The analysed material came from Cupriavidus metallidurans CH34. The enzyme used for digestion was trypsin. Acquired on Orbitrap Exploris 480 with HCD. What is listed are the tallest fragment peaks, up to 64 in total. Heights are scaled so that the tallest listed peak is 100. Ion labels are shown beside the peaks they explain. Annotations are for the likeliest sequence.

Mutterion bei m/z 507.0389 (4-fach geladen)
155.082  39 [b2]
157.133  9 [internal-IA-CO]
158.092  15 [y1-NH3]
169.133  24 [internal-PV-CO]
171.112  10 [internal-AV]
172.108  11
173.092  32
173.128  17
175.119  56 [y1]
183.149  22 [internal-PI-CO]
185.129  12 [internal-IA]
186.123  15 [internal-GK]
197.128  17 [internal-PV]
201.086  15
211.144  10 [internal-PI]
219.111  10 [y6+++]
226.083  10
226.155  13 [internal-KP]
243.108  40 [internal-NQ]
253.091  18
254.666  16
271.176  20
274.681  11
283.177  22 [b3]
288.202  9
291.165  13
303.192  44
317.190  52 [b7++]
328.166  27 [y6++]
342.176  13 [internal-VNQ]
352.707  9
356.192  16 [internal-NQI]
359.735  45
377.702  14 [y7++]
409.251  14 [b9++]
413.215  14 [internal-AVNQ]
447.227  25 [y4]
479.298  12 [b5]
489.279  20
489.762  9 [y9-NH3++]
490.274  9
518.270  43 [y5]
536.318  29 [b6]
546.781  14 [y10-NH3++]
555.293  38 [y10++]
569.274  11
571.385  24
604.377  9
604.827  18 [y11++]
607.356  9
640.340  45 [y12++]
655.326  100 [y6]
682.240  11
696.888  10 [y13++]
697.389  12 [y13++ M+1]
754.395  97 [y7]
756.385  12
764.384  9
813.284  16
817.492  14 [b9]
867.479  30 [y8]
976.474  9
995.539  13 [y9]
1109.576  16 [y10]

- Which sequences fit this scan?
  PGKPVGPIAVNQIVHASNAR, 0.99

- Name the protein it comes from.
  2-nitropropane dioxygenase (nppD, Q1LRW8), residues 74 to 93.

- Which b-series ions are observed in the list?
  b2, b3, b5, b6, b7 and b9.